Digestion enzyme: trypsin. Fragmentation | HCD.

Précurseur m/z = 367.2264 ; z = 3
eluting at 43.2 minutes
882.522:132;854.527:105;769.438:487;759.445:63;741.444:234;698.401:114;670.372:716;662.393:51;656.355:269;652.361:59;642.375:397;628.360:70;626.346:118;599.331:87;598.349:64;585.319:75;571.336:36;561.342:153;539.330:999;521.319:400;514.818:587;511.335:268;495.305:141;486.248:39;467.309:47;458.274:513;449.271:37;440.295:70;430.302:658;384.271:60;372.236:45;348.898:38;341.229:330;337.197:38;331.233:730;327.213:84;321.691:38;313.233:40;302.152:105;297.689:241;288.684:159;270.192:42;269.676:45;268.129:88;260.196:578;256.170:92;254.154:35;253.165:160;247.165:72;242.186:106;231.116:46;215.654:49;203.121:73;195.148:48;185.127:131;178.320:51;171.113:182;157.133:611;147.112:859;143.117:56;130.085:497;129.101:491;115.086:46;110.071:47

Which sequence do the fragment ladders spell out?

Converting the precursor at m/z 367.2264 (3+) to neutral mass gives 1098.657 Da.

Reading from the C-terminal end, the y series starts at water plus a proton (19.018):
y1 147.112: +128.094 = K
y2 260.196: +113.084 = L/I
y3 331.233: +71.037 = A
y4 430.302: +99.069 = V
y5 561.342: +131.040 = M
y6 662.393: +101.051 = T
y7 759.445: +97.052 = P
Remainder from the last y ion to MH+: 340.22 = a gap, not read here

From a start of one proton (1.007), the b ions read from the N-terminal end:
b2 185.127: +184.120 = perhaps A + L/I (order unknown)
b3 341.229: +156.102 = R
b5 539.330: +198.101 = perhaps P + T (order unknown)
b6 670.372: +131.042 = M
b7 769.438: +99.066 = V
Spacing between the final b ion and MH+ minus water: 312.22 = a mass that would fit R + R

Putting the steps together: {184.120}RPTMVALK. This is not a full sequence. L = Leu or Ile.

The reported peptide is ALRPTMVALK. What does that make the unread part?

184.120 Da is AL, whose residues add up to 184.121.
The whole peptide comes to 1098.658 Da, against 1098.657 measured.

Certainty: near certain
Ion assignments:
| m/z | ion |
|---|---|
| 129.101 | y_1-H2O |
| 130.085 | y_1-NH3 |
| 143.117 | internal-VA-CO |
| 147.112 | y_1 |
| 157.133 | a_2 |
| 171.113 | internal-VA |
| 185.127 | b_2 |
| 203.121 | internal-MV-CO |
| 215.654 | y_4++ |
| 231.116 | internal-MV |
| 242.186 | y_2-H2O |
| 260.196 | y_2 |
| 270.192 | internal-LR |
| 302.152 | internal-MVA |
| 313.233 | a_3 |
| 331.233 | y_3 |
| 341.229 | b_3 |
| 430.302 | y_4 |
| 449.271 | y_8-H2O++ |
| 458.274 | y_8++ |
| 486.248 | internal-RPTM |
| 511.335 | a_5 |
| 514.818 | y_9++ |
| 521.319 | b_5-H2O |
| 539.330 | b_5 |
| 561.342 | y_5 |
| 642.375 | a_6 |
| 652.361 | b_6-H2O |
| 662.393 | y_6 |
| 670.372 | b_6 |
| 741.444 | a_7 |
| 759.445 | y_7 |
| 769.438 | b_7 |